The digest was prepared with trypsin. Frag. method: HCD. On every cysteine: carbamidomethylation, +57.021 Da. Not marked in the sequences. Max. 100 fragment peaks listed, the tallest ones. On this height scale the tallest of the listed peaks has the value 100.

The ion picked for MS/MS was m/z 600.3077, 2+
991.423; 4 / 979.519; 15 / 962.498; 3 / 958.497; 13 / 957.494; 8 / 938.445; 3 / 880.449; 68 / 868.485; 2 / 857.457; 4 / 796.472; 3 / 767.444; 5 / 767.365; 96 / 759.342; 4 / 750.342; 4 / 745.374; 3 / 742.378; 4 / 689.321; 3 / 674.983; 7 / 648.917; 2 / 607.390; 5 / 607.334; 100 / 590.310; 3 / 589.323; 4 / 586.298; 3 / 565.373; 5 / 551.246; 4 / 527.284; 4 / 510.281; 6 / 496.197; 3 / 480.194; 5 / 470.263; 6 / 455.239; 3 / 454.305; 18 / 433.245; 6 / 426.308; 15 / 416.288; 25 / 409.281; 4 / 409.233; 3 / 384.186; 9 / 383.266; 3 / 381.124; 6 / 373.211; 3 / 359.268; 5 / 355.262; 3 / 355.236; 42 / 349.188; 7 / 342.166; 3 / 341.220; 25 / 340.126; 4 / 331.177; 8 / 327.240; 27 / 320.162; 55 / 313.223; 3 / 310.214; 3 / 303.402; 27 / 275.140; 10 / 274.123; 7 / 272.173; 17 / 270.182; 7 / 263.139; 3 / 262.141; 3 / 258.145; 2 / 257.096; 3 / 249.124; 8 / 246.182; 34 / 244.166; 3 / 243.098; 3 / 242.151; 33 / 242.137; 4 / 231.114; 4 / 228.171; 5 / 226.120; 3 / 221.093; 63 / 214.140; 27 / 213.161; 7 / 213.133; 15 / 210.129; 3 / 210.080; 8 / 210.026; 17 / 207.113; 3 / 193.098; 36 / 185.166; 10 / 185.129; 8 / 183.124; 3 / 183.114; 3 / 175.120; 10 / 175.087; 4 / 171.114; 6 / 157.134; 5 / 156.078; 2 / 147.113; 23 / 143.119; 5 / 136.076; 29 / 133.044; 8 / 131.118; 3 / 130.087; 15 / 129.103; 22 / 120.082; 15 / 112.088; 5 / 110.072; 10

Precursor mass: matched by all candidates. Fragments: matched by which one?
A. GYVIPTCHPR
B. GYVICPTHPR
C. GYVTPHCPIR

The answer is B.

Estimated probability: 0.99
Interpreted peaks:
110.072  imm(H)
112.088  imm(R-NH3)
133.044  imm(C(cam))
136.076  imm(Y)
175.120  y1
185.166  internal-VI-CO
193.098  a2
213.161  internal-VI
221.093  b2
263.139  internal-YV
272.173  y2
274.123  internal-IC
320.162  b3
384.186  y6^2
409.233  y3
433.245  b4
496.197  internal-CPTH
510.281  y4
589.323  y5-H2O
590.310  y5-NH3
607.334  y5
750.342  y6-NH3
767.365  y6
880.449  y7
962.498  y8-NH3
979.519  y8